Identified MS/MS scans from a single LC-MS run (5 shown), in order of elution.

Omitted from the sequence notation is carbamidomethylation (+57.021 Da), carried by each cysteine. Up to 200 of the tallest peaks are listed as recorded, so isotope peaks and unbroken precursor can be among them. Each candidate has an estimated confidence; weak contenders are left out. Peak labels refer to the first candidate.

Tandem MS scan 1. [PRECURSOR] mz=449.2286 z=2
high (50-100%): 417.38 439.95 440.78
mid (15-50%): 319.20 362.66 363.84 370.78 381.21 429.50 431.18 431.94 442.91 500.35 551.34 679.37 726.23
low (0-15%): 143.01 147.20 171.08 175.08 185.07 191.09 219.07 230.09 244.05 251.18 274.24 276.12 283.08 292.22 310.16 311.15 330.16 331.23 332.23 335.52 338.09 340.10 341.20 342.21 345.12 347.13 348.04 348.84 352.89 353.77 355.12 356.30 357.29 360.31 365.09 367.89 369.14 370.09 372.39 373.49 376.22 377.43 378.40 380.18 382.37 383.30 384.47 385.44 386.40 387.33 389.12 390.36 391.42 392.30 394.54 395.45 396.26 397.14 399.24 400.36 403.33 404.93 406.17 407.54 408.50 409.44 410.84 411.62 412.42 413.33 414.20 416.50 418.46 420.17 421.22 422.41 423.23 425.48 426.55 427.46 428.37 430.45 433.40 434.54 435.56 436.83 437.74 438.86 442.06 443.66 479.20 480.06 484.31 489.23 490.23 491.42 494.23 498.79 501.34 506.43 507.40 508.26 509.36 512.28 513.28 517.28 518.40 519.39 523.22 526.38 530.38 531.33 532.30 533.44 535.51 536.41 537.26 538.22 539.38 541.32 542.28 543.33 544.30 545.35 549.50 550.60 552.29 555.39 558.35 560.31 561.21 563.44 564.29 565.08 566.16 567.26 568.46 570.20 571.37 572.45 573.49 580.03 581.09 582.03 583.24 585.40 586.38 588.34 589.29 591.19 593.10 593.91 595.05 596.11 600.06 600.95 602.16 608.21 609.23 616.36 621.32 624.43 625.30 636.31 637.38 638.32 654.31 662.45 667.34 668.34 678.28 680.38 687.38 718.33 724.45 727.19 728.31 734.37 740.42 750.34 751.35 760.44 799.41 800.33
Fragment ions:
* 439.95 = precursor-H2O++
* 551.34 = y5
* 679.37 = y6
* 381.21 = y3
* 319.20 = a3
* 310.16 = y2
* 347.13 = b3
* 219.07 = b2
* 751.35 = b7
* 750.34 = y7
* 191.09 = a2
* 517.28 = b5
* 552.29 = y5 isotope
* 680.38 = y6 isotope
* 382.37 = y3 isotope
* 518.40 = b5 isotope
Putative IDs:
#1 M[Oxidation]AQGLAYK | 99%
Mods: oxidation on M1
Chemical formula: C39H64N10O12S
Precursor error: +0.1 ppm
Cleavages seen: 6 of 7
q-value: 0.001
Measured neutral mass: 896.443 Da
Order taken from the database: G4-L5

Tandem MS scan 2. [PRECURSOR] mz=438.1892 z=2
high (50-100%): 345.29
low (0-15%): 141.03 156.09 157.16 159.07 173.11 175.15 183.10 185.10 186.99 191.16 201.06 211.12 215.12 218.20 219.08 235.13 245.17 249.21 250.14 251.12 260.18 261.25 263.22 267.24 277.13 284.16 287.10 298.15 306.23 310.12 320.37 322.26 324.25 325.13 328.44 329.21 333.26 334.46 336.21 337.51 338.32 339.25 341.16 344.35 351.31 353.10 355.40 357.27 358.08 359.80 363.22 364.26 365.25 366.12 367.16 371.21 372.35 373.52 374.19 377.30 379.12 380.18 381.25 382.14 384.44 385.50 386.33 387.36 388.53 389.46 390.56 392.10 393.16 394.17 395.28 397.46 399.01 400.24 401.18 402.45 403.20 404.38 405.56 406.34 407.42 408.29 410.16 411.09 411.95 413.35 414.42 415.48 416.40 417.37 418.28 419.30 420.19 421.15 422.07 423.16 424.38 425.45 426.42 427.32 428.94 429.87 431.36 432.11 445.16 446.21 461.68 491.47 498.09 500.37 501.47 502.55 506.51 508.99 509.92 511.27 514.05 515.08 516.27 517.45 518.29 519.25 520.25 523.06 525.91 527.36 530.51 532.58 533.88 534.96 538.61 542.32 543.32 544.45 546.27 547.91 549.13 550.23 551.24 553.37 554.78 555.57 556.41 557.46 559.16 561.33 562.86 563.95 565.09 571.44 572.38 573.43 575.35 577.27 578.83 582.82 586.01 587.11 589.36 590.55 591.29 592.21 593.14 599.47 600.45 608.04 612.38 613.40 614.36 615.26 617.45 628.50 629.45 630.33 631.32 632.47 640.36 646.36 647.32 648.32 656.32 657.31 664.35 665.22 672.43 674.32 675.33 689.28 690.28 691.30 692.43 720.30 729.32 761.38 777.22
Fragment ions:
* 345.29 = y6++
* 689.28 = y6
* 186.99 = b2
* 690.28 = y6 isotope
Putative IDs:
#1 ADPFSAMH | 85%
Mods: none
Chemical formula: C38H54N10O12S
Precursor error: -0.6 ppm
Cleavages seen: 1 of 7
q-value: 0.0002
Measured neutral mass: 874.364 Da
Order taken from the database: A1-D2, P3-H8

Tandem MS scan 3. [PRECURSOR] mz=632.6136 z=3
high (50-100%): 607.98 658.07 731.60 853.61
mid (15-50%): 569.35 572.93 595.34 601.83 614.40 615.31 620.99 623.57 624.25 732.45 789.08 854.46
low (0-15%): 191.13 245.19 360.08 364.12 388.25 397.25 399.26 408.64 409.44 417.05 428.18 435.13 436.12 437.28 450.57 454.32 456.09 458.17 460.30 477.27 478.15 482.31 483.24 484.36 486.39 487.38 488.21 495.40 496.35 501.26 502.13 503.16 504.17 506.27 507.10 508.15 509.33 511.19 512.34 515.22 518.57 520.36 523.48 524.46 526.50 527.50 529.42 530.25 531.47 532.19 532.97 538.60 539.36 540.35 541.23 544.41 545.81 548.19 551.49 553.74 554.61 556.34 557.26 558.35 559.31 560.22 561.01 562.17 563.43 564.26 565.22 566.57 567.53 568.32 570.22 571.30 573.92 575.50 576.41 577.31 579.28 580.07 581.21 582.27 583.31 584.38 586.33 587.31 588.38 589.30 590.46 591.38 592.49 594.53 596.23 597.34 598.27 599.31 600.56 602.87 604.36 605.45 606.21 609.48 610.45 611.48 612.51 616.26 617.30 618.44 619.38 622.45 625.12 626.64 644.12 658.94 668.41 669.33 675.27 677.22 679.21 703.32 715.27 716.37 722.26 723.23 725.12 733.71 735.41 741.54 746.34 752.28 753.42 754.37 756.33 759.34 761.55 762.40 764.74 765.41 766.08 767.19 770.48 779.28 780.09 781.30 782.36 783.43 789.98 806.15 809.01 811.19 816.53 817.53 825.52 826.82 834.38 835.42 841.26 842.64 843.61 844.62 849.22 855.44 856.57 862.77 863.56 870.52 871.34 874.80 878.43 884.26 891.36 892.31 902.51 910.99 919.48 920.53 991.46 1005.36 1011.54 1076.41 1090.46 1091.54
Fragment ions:
* 731.60 = b13++
* 853.61 = b15++
* 658.07 = b12++
* 569.35 = b15+++
* 789.08 = b14++
* 572.93 = b10++
* 582.27 = y5
* 435.13 = y4
* 436.12 = y4 isotope
* 752.28 = y7
* 583.31 = y5 isotope
Putative IDs:
#1 GHMLYLTGDRGIM[Oxidation]DEDG | 99%
Mods: oxidation on M13
Chemical formula: C78H122N22O29S2
Precursor error: +0.0 ppm
Cleavages seen: 5 of 16
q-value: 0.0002
Measured neutral mass: 1894.819 Da
Order taken from the database: G1-R10, G11-I12, D16-G17

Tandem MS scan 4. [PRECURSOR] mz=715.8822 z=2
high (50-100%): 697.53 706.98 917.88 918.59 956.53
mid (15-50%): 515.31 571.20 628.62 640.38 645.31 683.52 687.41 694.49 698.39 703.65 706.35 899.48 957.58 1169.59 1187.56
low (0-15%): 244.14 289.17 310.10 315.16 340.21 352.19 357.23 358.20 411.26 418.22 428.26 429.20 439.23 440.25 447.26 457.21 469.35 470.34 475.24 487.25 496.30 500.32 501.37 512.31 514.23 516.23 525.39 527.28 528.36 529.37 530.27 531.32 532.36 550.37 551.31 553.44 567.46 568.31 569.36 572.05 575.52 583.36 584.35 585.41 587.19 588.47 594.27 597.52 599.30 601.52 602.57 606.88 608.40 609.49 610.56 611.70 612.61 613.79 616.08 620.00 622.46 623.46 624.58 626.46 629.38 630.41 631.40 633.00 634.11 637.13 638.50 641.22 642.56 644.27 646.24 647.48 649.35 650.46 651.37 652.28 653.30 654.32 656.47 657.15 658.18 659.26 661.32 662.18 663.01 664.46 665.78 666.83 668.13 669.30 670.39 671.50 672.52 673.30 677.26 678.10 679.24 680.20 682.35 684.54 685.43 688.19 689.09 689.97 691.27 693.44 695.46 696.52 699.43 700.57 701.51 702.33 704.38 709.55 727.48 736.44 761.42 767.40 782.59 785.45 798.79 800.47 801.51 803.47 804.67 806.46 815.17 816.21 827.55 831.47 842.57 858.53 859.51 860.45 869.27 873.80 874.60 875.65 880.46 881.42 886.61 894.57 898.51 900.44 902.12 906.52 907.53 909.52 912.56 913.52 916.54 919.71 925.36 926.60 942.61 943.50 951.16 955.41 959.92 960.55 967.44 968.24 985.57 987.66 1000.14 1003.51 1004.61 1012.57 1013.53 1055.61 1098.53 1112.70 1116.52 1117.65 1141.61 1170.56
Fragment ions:
* 956.53 = y10
* 706.98 = precursor-H2O++
* 628.62 = y14++ or y6
* 899.48 = y9
* 957.58 = y10 isotope
* 1187.56 = b14
* 515.31 = y5
* 571.20 = b8-H2O
* 1169.59 = y13 or b14-H2O
* 475.24 = b6
* 585.41 = y13++
* 244.14 = y2
* 900.44 = y9 isotope
* 315.16 = y3
* 457.21 = b6-H2O
* 1116.52 = b13
* 916.54 = b11
* 842.57 = y8
* 532.36 = b7
* 1112.70 = y12
* 1055.61 = y11
* 1098.53 = b13-H2O
* 514.23 = b7-H2O
* 727.48 = y7
* 572.05 = b8-H2O isotope
* 1003.51 = b12
* 428.26 = y4
* 516.23 = y5 isotope
* 1004.61 = b12 isotope
* 1117.65 = b13 isotope
Putative IDs:
#1 SSSGGVGGDVLSLAPK | 90%
Mods: none
Chemical formula: C60H103N17O23
Precursor error: +6.0 ppm
Cleavages seen: 11 of 15
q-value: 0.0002
Measured neutral mass: 1429.750 Da
Order taken from the database: V10-L11, P15-K16

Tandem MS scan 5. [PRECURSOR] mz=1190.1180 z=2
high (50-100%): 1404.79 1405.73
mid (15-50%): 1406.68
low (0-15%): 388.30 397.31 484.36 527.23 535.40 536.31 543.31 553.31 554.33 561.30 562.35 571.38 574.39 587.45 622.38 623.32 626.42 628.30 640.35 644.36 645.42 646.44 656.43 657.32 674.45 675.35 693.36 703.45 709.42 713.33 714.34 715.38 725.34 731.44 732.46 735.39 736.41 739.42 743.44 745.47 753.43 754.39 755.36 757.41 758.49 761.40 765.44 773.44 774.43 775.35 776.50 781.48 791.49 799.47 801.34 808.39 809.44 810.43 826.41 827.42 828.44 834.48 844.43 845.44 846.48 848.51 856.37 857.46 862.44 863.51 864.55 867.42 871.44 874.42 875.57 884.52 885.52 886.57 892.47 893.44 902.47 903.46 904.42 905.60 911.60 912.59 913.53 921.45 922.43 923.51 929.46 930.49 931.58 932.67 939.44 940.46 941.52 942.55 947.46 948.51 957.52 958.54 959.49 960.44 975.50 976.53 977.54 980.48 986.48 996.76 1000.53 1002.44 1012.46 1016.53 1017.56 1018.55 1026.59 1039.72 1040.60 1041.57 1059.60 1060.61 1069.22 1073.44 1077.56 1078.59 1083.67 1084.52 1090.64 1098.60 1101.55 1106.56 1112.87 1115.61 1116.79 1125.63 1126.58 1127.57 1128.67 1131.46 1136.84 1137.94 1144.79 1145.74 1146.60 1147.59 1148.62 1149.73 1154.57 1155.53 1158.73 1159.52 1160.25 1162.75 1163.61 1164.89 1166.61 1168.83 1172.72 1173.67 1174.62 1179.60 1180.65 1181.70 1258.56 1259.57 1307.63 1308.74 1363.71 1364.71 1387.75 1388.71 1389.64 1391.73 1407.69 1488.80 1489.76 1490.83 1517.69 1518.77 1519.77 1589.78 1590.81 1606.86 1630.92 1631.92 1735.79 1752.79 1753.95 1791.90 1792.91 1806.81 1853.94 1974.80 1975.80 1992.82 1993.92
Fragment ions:
* 1404.79 = y12
* 957.52 = b9-H2O
* 939.44 = y16++
* 1172.72 = a11
* 975.50 = b9
* 844.43 = b8-H2O
* 1517.69 = y13
* 1016.53 = y9
* 757.41 = y7-NH3
* 862.44 = b8
* 863.51 = b8 isotope
Putative IDs:
#1 SLTLSSCLIPQYNQEASVLQK | 99%
Mods: only the fixed ones
Chemical formula: C103H171N27O35S
Precursor error: +2.6 ppm
Cleavages seen: 4 of 20
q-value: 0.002
Measured neutral mass: 2378.221 Da
Order taken from the database: S1-S5, S6-L8, P10-Y12, N13-K21

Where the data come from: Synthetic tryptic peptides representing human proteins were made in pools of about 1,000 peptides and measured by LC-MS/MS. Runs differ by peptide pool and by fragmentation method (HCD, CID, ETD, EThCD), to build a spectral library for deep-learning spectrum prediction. Sample details: run type: standard; material: synthetic tryptic peptide pool. Instrument: Orbitrap Fusion ETD, CID. The fragment scans are low resolution (about ±0.5 m/z). Source: synthetic peptides.